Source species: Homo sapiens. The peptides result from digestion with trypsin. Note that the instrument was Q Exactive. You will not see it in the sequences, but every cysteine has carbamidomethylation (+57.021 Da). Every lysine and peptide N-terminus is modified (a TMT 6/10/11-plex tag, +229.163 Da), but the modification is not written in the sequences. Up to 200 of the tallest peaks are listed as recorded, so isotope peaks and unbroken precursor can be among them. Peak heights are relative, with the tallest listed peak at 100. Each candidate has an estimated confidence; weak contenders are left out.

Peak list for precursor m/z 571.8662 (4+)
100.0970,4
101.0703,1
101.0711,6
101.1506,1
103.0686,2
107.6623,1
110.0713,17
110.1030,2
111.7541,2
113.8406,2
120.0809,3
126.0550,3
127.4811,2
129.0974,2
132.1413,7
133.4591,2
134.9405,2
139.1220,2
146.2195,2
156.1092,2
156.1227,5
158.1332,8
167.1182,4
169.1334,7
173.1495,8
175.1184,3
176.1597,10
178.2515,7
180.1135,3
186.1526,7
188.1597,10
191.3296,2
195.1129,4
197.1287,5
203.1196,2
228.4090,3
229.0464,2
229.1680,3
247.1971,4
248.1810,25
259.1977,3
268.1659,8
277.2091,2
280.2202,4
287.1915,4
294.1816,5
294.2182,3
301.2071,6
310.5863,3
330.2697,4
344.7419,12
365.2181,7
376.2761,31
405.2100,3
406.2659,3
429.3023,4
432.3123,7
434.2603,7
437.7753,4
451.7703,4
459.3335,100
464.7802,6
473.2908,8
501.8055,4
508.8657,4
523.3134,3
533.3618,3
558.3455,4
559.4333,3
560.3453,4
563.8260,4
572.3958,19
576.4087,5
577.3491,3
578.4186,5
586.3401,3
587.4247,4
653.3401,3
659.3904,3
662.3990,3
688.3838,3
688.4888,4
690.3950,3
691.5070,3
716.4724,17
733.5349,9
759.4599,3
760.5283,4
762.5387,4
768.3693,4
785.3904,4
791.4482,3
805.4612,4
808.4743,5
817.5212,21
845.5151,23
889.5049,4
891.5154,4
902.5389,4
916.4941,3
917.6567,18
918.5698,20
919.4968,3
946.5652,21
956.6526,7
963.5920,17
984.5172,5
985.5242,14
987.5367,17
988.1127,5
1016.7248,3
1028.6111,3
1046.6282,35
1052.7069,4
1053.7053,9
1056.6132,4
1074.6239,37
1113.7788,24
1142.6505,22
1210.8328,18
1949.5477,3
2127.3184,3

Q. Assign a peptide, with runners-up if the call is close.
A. KEETQPPVALKK - very high

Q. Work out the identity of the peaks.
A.
- imm. Q, 101.07
- internal-PP-CO, 167.12
- internal-PV-CO, 169.13
- internal-PP, 195.11
- internal-PV, 197.13
- internal-PVA, 268.17
- internal-PPV, 294.18
- b1^2+, 294.22
- internal-PPVA, 365.22
- y1, 376.28
- y4^2+, 459.33
- b4-H2O^2+, 464.78
- y5^2+, 508.87
- a1, 559.43
- b6^2+, 586.34
- b1, 587.42
- b2, 716.47
- y2, 733.53
- a3, 817.52
- b3, 845.52
- y4, 917.66
- a4, 918.57
- b4, 946.57
- y5, 1016.72
- a5, 1046.63
- b5-H2O, 1056.61
- b5, 1074.62
- y6, 1113.78
- y7, 1210.83

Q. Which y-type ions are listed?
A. y1, y2, y4, y5, y6 and y7.

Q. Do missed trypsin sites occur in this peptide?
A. Yes, 2: after K1 and K11.

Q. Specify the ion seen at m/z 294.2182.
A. The annotation at m/z 294.2182 is b1^2+, which stands for the first residue (K), charge 2+.

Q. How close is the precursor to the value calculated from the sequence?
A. theoretical_mz=571.8657; error=+0.9 ppm.